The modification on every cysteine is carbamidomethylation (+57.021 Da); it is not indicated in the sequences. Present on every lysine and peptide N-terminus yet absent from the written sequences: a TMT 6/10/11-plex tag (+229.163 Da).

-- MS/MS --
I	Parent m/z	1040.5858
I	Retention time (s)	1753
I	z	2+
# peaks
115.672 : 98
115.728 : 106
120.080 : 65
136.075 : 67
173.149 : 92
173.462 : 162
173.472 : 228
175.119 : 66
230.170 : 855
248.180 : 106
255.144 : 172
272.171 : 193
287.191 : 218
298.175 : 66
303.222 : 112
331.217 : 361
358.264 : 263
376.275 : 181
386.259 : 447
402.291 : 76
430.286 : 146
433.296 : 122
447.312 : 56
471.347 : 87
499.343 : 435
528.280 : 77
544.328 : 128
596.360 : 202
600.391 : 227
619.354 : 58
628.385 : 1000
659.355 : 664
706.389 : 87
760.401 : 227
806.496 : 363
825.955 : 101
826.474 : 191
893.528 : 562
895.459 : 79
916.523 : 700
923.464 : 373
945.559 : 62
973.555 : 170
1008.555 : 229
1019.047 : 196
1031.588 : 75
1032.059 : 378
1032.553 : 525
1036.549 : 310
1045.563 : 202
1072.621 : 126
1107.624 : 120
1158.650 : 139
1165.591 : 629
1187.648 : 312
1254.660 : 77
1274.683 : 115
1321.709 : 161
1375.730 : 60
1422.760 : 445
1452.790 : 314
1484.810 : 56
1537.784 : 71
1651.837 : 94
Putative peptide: no confident match
Precursor neutral mass: 2079.157 Da

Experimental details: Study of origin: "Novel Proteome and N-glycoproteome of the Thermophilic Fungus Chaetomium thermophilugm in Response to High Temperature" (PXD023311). The biological material was derived from Thermochaetoides thermophila. Recorded for this sample: strain: CGMCC 3.17990; material: mycelium; medium: CCM medium; time: 3 days growth; temperature: 30, 50 and 55 °C mixed in one TMT set; fraction: 5. Digest: trypsin. Instrument used: Q Exactive Plus. Fragmentation used: HCD.